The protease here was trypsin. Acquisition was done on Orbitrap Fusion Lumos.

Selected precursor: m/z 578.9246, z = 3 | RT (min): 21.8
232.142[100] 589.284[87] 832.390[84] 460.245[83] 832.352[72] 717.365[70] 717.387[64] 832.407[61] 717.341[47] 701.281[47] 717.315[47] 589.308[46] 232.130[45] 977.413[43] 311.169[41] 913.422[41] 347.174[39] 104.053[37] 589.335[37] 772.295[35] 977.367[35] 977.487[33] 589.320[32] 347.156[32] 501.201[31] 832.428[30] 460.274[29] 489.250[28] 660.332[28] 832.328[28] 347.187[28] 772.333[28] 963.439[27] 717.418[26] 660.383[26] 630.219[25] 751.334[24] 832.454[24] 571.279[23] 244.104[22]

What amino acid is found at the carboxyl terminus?
The residue is arginine (R).

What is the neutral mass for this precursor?
1733.752 Da; that is (m/z − 1.00728) times 3.

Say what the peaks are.
104.053 imm(M); 232.142 y2; 347.174 y3; 460.245 y4; 501.201 b5; 571.279 y5-18; 589.284 y5; 630.219 b6; 660.332 y6; 701.281 b7; 717.365 y7; 772.295 b8; 832.390 y8; 963.439 y9

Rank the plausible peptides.
1. DAQDAEAAMDGAELDGR | 99%

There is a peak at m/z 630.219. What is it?
m/z 630.219 corresponds to b6, i.e. the first 6 residues (DAQDAE), charge 1+.